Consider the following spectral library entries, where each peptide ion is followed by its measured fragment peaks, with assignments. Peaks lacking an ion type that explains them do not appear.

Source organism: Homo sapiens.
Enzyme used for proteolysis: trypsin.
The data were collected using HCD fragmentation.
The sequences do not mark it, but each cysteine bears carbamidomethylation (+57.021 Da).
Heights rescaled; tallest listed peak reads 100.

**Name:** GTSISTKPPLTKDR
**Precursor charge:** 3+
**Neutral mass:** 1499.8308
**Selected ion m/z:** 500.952
131.082 16 [a2]
141.066 6 [b2-H2O]
159.076 14 [b2]
171.077 2 [int(TS-H2O)]
173.128 30 [int(SI-CO)]
175.119 13 [y1]
189.087 1 [int(TS)]
201.124 9 [int(SI)]
212.140 5 [int(TK-H2O)]
228.098 21 [b3-H2O]
230.150 12 [int(TK)]
246.108 4 [b3]
299.172 5 [int(STK-H2O)]
317.182 7 [int(STK)]
341.182 5 [b4-H2O]
365.218 6 [y6²⁺]
404.738 1 [y7-H2O²⁺]
413.743 49 [y7²⁺]
418.240 4 [y3]
448.259 4 [y12³⁺]
477.791 13 [y8²⁺]
494.948 5 [parent-H2O³⁺]
519.289 12 [y4]
528.314 7 [y9²⁺]
562.822 3 [y10-H2O²⁺]
563.322 3 [y10-NH3²⁺]
571.830 75 [y10²⁺]
628.373 20 [y11²⁺]
632.371 5 [y5]
652.366 4 [int(PPLTKD)]
671.888 32 [y12²⁺]
729.424 18 [y6]
808.464 4 [y7-H2O]
809.457 4 [y7-NH3]
826.477 100 [y7]
954.574 3 [y8]
1142.651 2 [y10]
Est. probability: 99%